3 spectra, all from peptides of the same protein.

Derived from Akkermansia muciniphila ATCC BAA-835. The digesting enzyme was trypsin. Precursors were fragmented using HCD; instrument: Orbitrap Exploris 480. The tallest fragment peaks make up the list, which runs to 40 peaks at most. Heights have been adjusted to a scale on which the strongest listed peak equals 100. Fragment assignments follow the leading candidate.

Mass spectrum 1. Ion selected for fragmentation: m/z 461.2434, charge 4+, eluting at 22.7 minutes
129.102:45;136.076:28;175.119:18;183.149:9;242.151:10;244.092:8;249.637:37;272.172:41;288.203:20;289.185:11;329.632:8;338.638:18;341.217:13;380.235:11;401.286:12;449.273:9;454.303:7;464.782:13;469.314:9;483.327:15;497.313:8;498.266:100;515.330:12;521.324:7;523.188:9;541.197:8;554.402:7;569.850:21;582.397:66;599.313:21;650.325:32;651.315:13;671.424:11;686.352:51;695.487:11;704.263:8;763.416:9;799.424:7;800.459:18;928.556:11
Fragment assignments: y1 175.119, y2 288.203, y3 401.286, y4 515.330, y6 671.424, y7 800.459, y8 928.556, y8++ 464.782, y9++ 521.324, y10++ 569.850, y10+++ 380.235, b6 541.197, b7 704.263, b6-H2O 523.188, internal-NII 341.217, imm(Y) 136.076
Proposed sequence: DGGHSSYPLKEGVNIIR, near certain
Likely co-fragmented peptide: LKGLAVISTPEPR/3 at m/z 460.95, with y2 272.172, b5 483.327, y4 498.266, b6 582.397, y5 599.313, y7 799.424

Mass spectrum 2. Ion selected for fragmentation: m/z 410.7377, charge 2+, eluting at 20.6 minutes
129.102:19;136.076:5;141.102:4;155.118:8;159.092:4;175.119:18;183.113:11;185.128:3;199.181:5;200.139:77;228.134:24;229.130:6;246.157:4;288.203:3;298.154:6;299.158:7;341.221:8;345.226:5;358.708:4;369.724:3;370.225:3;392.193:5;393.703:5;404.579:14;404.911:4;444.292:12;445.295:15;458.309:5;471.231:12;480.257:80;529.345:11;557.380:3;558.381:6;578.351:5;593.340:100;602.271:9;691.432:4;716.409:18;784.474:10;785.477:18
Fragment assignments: y1 175.119, y2 246.157, y4 480.257, y5 593.340, b2 228.134, b3 341.221, y2-NH3 229.130, y3-NH3 392.193, a2 200.139, internal-IA 185.128, imm(Y) 136.076
Proposed sequence: NLIAYAR, very likely

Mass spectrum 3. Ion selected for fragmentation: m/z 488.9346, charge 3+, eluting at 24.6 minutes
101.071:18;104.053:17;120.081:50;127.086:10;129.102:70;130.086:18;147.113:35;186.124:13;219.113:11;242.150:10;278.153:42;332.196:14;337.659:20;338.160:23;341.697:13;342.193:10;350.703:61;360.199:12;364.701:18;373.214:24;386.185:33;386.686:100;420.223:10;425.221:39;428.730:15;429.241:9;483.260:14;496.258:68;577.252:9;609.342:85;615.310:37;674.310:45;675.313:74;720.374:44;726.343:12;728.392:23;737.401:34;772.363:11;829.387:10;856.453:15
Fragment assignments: y1 147.113, y2 278.153, y3 425.221, y4 496.258, y5 609.342, y6 737.401, b2 186.124, b4 429.241, b6 615.310, b7 728.392, b7++ 364.701, b8 856.453, b8++ 428.730, y1-H2O 129.102, y1-NH3 130.086, y6-NH3 720.374, precursor-NH3+++ 483.260, internal-AF 219.113, internal-LQ 242.150, internal-LAF 332.196, imm(Q) 101.071, imm(M) 104.053, imm(F) 120.081
Proposed sequence: GKKDGELQLAFMK, near certain

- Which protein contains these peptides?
  Putative lipoprotein (Amuc_2001, B2UP41).

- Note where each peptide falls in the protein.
  DGGHSSYPLKEGVNIIR (207-223), GKKDGELQLAFMK (508-520), NLIAYAR (564-570).

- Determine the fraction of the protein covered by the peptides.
  covered=37; length=679 residues; coverage=5%